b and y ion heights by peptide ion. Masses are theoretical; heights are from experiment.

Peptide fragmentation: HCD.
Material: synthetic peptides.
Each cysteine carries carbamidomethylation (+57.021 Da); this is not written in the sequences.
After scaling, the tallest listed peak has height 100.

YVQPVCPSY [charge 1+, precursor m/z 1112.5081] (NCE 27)
<263.139, 6.82> "b_2"
<269.113, 7.03> "y_2"
<366.166, 27.25> "y_3"
<391.198, 35.38> "b_3"
<526.197, 64.75> "y_4"
<587.319, 11.15> "b_5"
<722.318, 100.00> "y_6"
<747.349, 26.34> "b_6"
<850.376, 17.40> "y_7"

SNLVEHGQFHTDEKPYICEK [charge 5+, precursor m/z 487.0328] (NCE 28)
<147.113, 36.38> "y_1"
<202.082, 92.29> "b_2"
<405.197, 100.00> "y_6++"
<436.186, 20.41> "y_3"
<469.244, 14.65> "y_7++"
<533.766, 40.41> "y_8++"
<543.277, 14.45> "b_5"
<549.270, 27.61> "y_4"
<573.941, 16.53> "b_15+++"
<584.607, 33.06> "y_14+++"
<591.279, 29.10> "y_9++"
<630.293, 93.75> "y_15+++"
<641.803, 47.41> "y_10++"
<673.307, 76.61> "y_16+++"
<680.336, 15.00> "b_6"
<706.330, 53.22> "y_17+++"
<710.332, 40.06> "y_11++"
<712.333, 25.85> "y_5"
<809.386, 77.15> "y_6"
<876.406, 23.13> "y_14++"

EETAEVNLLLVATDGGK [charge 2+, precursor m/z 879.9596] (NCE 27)
<147.113, 7.03> "y_1"
<204.134, 3.16> "y_2"
<259.092, 18.44> "b_2"
<261.156, 15.91> "y_3"
<360.140, 13.55> "b_3"
<376.183, 10.93> "y_4"
<431.177, 11.08> "b_4"
<477.230, 24.33> "y_5"
<548.267, 69.53> "y_6"
<560.220, 23.66> "b_5"
<647.336, 52.44> "y_7"
<659.288, 9.51> "b_6"
<760.420, 62.06> "y_8"
<773.331, 3.54> "b_7"
<873.504, 63.62> "y_9"
<886.415, 10.14> "b_8"
<986.588, 29.81> "y_10"
<999.499, 6.97> "b_9"
<1100.631, 100.00> "y_11"
<1112.583, 6.92> "b_10"
<1199.699, 63.18> "y_12"
<1211.652, 2.66> "b_11"
<1328.742, 38.28> "y_13"
<1399.779, 16.64> "y_14"
<1500.827, 14.23> "y_15"

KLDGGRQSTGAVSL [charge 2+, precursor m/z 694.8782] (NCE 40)
<132.102, 42.43> "y_1"
<219.134, 100.00> "y_2"
<242.186, 12.92> "b_2"
<357.213, 6.96> "b_3"
<500.762, 25.15> "b_10++"
<536.281, 61.90> "b_11++"
<585.815, 8.76> "b_12++"
<627.357, 11.91> "b_6"
<629.331, 6.36> "b_13++"
<755.416, 8.68> "b_7"
<1000.517, 20.73> "b_10"
<1032.543, 41.38> "y_11"
<1071.554, 56.39> "b_11"
<1147.570, 44.28> "y_12"
<1170.623, 6.75> "b_12"
<1260.654, 19.69> "y_13"

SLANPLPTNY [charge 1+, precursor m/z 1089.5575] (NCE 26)
<201.123, 1.68> "b_2"
<272.160, 1.25> "b_3"
<296.124, 5.11> "y_2"
<386.203, 10.00> "b_4"
<397.172, 1.50> "y_3"
<483.256, 15.32> "b_5"
<494.225, 100.00> "y_4"
<596.340, 44.04> "b_6"
<607.309, 1.48> "y_5"
<693.393, 1.91> "b_7"
<704.361, 52.49> "y_6"
<794.441, 3.56> "b_8"
<818.404, 12.00> "y_7"
<889.441, 2.90> "y_8"
<908.484, 5.85> "b_9"

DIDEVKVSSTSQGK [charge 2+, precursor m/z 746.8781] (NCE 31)
<147.113, 37.18> "y_1"
<204.134, 50.59> "y_2"
<229.118, 34.96> "b_2"
<344.145, 83.06> "b_3"
<419.225, 16.41> "y_4"
<461.254, 15.88> "y_9++"
<473.188, 74.12> "b_4"
<572.256, 41.06> "b_5"
<607.305, 30.79> "y_6"
<632.823, 40.87> "y_12++"
<689.365, 28.56> "y_13++"
<694.337, 94.63> "y_7"
<793.405, 78.86> "y_8"
<799.420, 35.91> "b_7"
<921.500, 100.00> "y_9"
<1020.568, 42.82> "y_10"
<1264.638, 23.96> "y_12"

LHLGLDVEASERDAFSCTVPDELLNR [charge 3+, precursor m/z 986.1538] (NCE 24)
<175.119, 10.25> "y_1"
<251.150, 100.00> "b_2"
<364.234, 48.44> "b_3"
<421.256, 6.79> "b_4"
<534.340, 12.35> "b_5"
<644.373, 12.72> "y_5"
<649.367, 11.64> "b_6"
<718.362, 4.93> "b_13++"
<748.435, 6.99> "b_7"
<827.415, 6.83> "b_15++"
<856.452, 45.29> "y_7"
<870.931, 7.80> "b_16++"
<877.478, 5.07> "b_8"
<1001.470, 7.78> "b_18++"
<1004.973, 7.44> "y_17++"
<1040.492, 19.15> "y_18++"
<1051.005, 17.19> "b_19++"
<1056.568, 6.51> "y_9"
<1099.531, 5.62> "b_20++"
<1105.013, 16.15> "y_19++"
<1154.547, 29.17> "y_20++"
<1157.044, 4.67> "b_21++"
<1212.061, 29.52> "y_21++"
<1221.566, 5.44> "b_22++"
<1268.603, 9.04> "y_22++"
<1297.114, 61.08> "y_23++"
<1303.631, 6.70> "y_11"
<1353.656, 94.58> "y_24++"

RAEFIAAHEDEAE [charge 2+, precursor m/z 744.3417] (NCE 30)
<148.060, 4.17> "y_1"
<219.098, 4.32> "y_2"
<344.692, 0.95> "b_6++"
<357.188, 4.35> "b_3"
<448.741, 27.49> "b_8++"
<504.257, 5.77> "b_4"
<513.262, 36.67> "b_9++"
<570.775, 72.75> "b_10++"
<592.210, 2.63> "y_5"
<617.341, 11.11> "b_5"
<635.297, 100.00> "b_11++"
<670.815, 57.57> "b_12++"
<688.378, 16.92> "b_6"
<729.269, 14.92> "y_6"
<759.415, 42.53> "b_7"
<800.306, 5.94> "y_7"
<871.343, 7.24> "y_8"
<896.474, 18.75> "b_8"
<1025.516, 4.00> "b_9"
<1140.543, 1.61> "b_10"

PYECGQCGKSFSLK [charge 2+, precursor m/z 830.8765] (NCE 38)
<147.113, 40.11> "y_1"
<260.197, 22.12> "y_2"
<261.123, 100.00> "b_2"
<347.229, 27.66> "y_3"
<390.166, 50.68> "b_3"
<494.297, 11.05> "y_4"
<550.197, 15.32> "b_4"
<581.329, 27.29> "y_5"
<584.232, 5.64> "b_10++"
<636.297, 12.98> "y_11++"
<700.818, 5.75> "y_12++"
<709.424, 10.57> "y_6"
<735.277, 8.90> "b_6"
<766.446, 29.27> "y_7"
<926.476, 25.90> "y_8"
<1054.535, 6.00> "y_9"
<1080.424, 7.04> "b_9"
<1111.556, 27.59> "y_10"
<1271.587, 23.58> "y_11"
<1400.630, 16.82> "y_12"